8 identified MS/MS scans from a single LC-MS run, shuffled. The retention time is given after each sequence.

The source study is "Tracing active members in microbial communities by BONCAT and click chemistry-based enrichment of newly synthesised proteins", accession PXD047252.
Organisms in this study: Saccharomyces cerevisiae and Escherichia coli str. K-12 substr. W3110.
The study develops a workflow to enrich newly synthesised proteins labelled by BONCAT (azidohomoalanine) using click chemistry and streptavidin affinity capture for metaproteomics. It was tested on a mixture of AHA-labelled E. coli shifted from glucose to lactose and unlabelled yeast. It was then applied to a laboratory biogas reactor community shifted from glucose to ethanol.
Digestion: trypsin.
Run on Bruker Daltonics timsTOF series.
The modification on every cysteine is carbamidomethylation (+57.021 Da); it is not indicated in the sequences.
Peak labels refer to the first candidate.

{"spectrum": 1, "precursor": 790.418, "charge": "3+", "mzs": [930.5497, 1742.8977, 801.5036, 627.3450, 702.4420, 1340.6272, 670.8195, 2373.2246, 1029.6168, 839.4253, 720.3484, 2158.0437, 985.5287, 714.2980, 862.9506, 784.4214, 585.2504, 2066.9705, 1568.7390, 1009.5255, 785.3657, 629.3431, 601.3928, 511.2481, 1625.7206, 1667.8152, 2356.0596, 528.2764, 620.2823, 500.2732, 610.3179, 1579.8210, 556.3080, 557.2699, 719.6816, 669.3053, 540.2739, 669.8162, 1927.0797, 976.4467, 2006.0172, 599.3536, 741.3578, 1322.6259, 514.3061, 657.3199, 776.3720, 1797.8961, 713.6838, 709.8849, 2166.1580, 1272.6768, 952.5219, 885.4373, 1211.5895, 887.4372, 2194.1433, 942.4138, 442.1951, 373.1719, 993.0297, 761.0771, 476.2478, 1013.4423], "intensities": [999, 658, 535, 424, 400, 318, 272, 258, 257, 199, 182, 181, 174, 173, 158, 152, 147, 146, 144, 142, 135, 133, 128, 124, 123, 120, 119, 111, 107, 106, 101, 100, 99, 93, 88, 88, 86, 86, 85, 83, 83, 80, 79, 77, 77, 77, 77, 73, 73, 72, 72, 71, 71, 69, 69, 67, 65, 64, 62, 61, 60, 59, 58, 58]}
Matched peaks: 601.3928 is y5+, 702.4420 is y6+ +T, 801.5036 is y7+ +V, 930.5497 is y8+ +E, 1029.6168 is y9+ +V, 1742.8977 is y16+, 528.2764 is b5+, 627.3450 is b6+ +V, 839.4253 is b8+ +PD, 952.5219 is b9+ +I, 1009.5255 is b10+ +G, 1211.5895 is b12+ +SD, 1340.6272 is b13+ +E, 670.8195 is b13++, 720.3484 is b14++ +V, 1568.7390 is b15+ +E, 1667.8152 is b16+ +V, 862.9506 is y16-H2O++, 511.2481 is b5-NH3+, 610.3179 is b6-NH3+, 540.2739 is b11-NH3++, 1322.6259 is b13-H2O+, 776.3720 is b15-NH3++, 599.3536 is a6+, 784.4214 is prec-H2O+++, 373.1719 is internal DIGS, 585.2504 is internal PDIGSD
Assignment: AKDVNVPDIGSDEVEVTEILVK
P(correct): 99%
Also possible: n/a
tR = 41.2 min

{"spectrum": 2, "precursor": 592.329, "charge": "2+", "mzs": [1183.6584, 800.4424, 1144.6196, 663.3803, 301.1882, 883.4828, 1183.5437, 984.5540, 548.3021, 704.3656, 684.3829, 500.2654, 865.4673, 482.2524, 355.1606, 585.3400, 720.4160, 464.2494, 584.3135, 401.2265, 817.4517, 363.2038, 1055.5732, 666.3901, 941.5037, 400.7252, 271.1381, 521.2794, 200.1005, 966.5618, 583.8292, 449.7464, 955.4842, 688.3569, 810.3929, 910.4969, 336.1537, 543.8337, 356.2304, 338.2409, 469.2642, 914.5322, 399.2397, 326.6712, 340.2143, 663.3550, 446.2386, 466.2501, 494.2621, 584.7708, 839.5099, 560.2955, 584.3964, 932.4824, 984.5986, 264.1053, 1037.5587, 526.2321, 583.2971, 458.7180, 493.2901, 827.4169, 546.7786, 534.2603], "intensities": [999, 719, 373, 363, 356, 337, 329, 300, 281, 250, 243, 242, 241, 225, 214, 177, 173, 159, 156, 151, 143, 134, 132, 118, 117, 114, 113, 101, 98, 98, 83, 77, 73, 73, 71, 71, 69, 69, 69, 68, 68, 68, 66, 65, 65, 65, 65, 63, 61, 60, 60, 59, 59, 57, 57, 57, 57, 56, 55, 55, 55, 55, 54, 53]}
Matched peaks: 301.1882 is y3+ +PGK, 464.2494 is y4+ +Y, 663.3803 is y6+ +AK, 800.4424 is y7+ +H, 400.7252 is y7++, 984.5540 is y9+ +AI, 200.1005 is b2+ +AQ, 271.1381 is b3+ +A, 521.2794 is b5+ +IH, 720.4160 is b7+ +AK, 883.4828 is b8+ +Y, 1037.5587 is b10+ +PG, 446.2386 is y4-H2O+, 548.3021 is y10-NH3++, 865.4673 is b8-H2O+, 482.2524 is b9-NH3++, 493.2901 is a5+, 583.8292 is prec-NH3++, 1183.6584 is prec+, 363.2038 is internal AKY
Assignment: AQAIHAKYPGK
P(correct): 99%
Also possible: n/a
tR = 17.7 min

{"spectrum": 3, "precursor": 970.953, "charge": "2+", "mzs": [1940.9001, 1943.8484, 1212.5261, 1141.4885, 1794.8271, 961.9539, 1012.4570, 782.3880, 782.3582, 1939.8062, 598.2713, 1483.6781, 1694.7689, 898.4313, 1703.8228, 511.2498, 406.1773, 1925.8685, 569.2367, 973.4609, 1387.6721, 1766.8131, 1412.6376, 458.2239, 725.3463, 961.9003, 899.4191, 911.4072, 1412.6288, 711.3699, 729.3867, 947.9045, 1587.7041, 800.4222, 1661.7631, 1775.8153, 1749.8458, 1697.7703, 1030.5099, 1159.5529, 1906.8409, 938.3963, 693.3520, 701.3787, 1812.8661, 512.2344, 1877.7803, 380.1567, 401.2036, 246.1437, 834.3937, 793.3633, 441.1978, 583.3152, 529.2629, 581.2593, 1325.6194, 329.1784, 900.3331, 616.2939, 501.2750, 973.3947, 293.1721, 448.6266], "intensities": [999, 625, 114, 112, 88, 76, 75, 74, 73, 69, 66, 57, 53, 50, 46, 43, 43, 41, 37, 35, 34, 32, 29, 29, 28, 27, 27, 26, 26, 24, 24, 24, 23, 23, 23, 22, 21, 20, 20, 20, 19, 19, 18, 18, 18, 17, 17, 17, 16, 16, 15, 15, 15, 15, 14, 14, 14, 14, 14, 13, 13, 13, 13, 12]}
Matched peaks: 246.1437 is y2+ +VQ, 406.1773 is y3+ +C, 569.2367 is y4+ +Y, 725.3463 is y5+ +R, 782.3582 is y6+ +G, 911.4072 is y7+ +E, 1012.4570 is y8+ +T, 1141.4885 is y9+ +E, 1212.5261 is y10+ +A, 1325.6194 is y11+ +L, 1412.6376 is y12+ +S, 1483.6781 is y13+ +A, 1812.8661 is y16+ +SLE, 329.1784 is b3+ +QSL, 458.2239 is b4+ +E, 529.2629 is b5+ +A, 616.2939 is b6+ +S, 729.3867 is b7+ +L, 800.4222 is b8+ +A, 1030.5099 is b10+ +ET, 1159.5529 is b11+ +E, 1794.8271 is b16+, 441.1978 is b4-NH3+, 511.2498 is b5-H2O+, 512.2344 is b5-NH3+, 598.2713 is b6-H2O+, 711.3699 is b7-H2O+, 701.3787 is a7+, 961.9539 is prec-H2O++, 1940.9001 is prec+, 401.2036 is internal SLEA
Assignment: QSLEASLAETEGRYCVQ
P(correct): 99%
Also possible: n/a
tR = 32.1 min

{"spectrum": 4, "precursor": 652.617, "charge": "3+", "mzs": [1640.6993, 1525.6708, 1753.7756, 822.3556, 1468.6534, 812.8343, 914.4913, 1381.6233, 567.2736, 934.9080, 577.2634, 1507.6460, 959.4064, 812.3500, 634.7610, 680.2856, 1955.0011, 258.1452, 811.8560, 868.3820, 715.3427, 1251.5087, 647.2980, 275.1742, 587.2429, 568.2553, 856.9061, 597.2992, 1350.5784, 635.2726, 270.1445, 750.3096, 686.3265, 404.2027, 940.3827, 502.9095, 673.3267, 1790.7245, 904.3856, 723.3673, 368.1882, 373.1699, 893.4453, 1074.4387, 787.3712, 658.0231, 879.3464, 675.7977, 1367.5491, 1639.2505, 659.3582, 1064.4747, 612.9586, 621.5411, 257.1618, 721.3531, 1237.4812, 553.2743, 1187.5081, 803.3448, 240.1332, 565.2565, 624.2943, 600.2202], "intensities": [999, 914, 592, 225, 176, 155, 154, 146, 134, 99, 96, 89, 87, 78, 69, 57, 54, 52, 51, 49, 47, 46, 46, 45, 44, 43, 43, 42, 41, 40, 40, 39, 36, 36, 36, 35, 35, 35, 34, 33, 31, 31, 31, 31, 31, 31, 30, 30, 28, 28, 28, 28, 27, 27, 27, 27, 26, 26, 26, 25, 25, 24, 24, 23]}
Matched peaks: 275.1742 is y2+ +QK, 567.2736 is y4+ +YE, 577.2634 is y9++, 634.7610 is y10++ +D, 1381.6233 is y11+ +I, 1468.6534 is y12+ +S, 1525.6708 is y13+ +G, 1640.6993 is y14+ +D, 1753.7756 is y15+ +L, 934.9080 is y16++ +D, 803.3448 is b8+, 257.1618 is y2-H2O+, 258.1452 is y2-NH3+, 1064.4747 is y8-H2O+, 568.2553 is y9-H2O++, 1251.5087 is y10-NH3+, 1507.6460 is y13-H2O+, 811.8560 is y14-H2O++, 812.3500 is y14-NH3++, 868.3820 is y15-H2O++, 373.1699 is internal LDGS
Assignment: SDLDGSIDAREDDYEQK
P(correct): 99%
Also possible: n/a
tR = 21.4 min

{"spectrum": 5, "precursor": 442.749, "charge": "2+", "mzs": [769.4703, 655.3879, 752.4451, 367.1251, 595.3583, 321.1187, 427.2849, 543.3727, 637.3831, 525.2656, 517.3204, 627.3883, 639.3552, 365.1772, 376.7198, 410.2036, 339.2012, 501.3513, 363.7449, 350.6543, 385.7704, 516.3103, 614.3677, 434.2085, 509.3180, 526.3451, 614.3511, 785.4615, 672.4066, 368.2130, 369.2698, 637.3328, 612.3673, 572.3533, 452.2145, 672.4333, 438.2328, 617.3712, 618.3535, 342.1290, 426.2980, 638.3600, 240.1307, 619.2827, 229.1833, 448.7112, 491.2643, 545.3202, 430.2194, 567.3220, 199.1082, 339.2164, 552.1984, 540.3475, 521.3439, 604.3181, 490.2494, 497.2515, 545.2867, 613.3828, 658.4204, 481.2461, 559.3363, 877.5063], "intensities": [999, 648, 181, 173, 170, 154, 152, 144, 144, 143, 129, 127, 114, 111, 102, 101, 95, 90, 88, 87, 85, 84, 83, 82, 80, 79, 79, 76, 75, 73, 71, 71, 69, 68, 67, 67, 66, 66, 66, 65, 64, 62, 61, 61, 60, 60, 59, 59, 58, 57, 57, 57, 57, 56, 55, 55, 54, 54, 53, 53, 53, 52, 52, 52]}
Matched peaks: 543.3727 is y4+, 672.4066 is y5+ +E, 769.4703 is y6+ +P, 342.1290 is b3+ +DPE, 427.2849 is y3-NH3+, 526.3451 is y4-NH3+, 655.3879 is y5-NH3+, 752.4451 is y6-NH3+, 376.7198 is y6-NH3++, 595.3583 is internal PEVLR
Assignment: DPEVLRR
P(correct): 90%
Also possible: n/a
tR = 29.5 min

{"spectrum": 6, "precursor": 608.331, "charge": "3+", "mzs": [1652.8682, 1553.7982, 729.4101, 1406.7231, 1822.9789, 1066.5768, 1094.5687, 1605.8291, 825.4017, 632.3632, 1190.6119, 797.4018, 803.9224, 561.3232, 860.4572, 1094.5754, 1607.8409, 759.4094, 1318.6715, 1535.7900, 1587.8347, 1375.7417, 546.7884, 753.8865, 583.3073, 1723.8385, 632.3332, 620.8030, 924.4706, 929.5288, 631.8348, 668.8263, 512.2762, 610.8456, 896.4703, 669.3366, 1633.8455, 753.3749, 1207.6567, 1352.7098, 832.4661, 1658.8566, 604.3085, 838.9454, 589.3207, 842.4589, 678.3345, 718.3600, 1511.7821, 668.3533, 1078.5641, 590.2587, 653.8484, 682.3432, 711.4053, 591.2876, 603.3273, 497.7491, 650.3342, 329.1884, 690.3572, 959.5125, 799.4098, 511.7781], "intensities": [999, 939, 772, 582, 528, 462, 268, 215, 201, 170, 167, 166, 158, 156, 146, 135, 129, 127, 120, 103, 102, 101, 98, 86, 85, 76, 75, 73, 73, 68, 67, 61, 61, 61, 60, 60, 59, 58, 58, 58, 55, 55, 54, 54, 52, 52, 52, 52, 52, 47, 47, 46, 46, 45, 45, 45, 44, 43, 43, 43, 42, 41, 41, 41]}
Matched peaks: 561.3232 is y5+, 632.3632 is y6+ +A, 729.4101 is y7+ +P, 610.8456 is y11++, 668.3533 is y12++ +D, 1406.7231 is y13+ +A, 1553.7982 is y14+ +F, 1652.8682 is y15+ +V, 589.3207 is y16+++ +L, 759.4094 is b7+, 860.4572 is b8+ +T, 1094.5754 is b10+ +PH, 631.8348 is b12++ +PA, 1375.7417 is b13+ +L, 1605.8291 is b15+ +TE, 838.9454 is b16++ +A, 711.4053 is y7-H2O+, 1318.6715 is y12-NH3+, 1535.7900 is y14-H2O+, 842.4589 is b8-H2O+, 1587.8347 is b15-H2O+, 1658.8566 is b16-H2O+, 832.4661 is a8+, 1066.5768 is a10+, 1822.9789 is prec+, 583.3073 is internal PALTEA, 632.3332 is b12++ iso1
Assignment: GLVFADRTPHPALTEAK
P(correct): 99%
Also possible: n/a
tR = 26.1 min

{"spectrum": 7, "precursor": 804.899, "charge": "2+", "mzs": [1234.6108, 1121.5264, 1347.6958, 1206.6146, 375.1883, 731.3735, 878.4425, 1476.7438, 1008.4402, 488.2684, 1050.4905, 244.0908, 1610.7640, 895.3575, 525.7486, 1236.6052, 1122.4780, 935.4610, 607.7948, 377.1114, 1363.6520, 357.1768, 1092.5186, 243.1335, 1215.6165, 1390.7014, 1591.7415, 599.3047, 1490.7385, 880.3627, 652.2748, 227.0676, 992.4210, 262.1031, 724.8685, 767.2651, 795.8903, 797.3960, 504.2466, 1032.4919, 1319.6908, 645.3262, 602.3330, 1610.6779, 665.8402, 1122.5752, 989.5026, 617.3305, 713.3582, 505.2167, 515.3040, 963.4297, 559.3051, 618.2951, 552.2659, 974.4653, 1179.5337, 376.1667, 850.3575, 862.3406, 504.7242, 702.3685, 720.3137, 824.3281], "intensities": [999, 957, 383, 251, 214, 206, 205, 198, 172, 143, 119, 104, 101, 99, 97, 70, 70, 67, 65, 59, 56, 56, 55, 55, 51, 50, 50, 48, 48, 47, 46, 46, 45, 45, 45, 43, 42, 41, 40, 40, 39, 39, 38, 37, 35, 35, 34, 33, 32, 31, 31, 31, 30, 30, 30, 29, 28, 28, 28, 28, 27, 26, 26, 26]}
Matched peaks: 262.1031 is y2+ +EN, 375.1883 is y3+ +I, 488.2684 is y4+ +I, 559.3051 is y5+ +A, 515.3040 is b4+, 602.3330 is b5+ +S, 731.3735 is b6+ +E, 878.4425 is b7+ +F, 935.4610 is b8+ +G, 1050.4905 is b9+ +D, 525.7486 is b9++, 1121.5264 is b10+ +A, 1234.6108 is b11+ +I, 1347.6958 is b12+ +I, 1476.7438 is b13+ +E, 244.0908 is y2-H2O+, 357.1768 is y3-H2O+, 713.3582 is b6-H2O+, 552.2659 is b10-H2O++, 665.8402 is b12-NH3++, 1206.6146 is a11+, 795.8903 is prec-H2O++, 243.1335 is internal IE, 376.1667 is internal KCS, 377.1114 is internal CSE
Assignment: LLKCSEFGDAIIEN
P(correct): 99%
Also possible: n/a
tR = 33.6 min

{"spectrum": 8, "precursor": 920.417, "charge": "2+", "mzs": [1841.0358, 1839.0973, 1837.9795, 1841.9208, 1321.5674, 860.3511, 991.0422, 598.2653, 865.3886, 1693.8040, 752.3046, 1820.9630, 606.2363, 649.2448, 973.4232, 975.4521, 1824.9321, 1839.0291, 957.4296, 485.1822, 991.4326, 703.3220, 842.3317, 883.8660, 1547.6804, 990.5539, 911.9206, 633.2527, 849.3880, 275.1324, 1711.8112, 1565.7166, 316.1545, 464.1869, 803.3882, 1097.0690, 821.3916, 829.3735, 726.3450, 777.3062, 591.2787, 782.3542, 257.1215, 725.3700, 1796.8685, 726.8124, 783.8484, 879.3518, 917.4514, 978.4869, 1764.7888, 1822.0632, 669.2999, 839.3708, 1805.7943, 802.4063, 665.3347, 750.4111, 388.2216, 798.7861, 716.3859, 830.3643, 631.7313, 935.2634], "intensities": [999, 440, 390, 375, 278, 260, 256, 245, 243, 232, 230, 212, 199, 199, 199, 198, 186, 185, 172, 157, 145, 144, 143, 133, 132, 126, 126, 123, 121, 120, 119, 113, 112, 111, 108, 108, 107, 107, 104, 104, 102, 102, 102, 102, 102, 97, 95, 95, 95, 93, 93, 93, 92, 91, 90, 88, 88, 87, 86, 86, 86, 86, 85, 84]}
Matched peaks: 275.1324 is y3+ +QAG, 388.2216 is y4+ +L, 849.3880 is y8+, 316.1545 is b3+ +SDL, 649.2448 is b6+ +M[Oxidation]GE, 777.3062 is b7+ +Q, 991.4326 is b9+ +TI, 1321.5674 is b12+ +LCG, 1565.7166 is b14+ +ML, 1764.7888 is b16+ +QA, 257.1215 is y3-H2O+, 860.3511 is b8-H2O+, 973.4232 is b9-H2O+, 1547.6804 is b14-H2O+
Assignment: SDLM[Oxidation]GEQTILCGMLQAG
P(correct): 98%
Also possible: n/a
tR = 53.2 min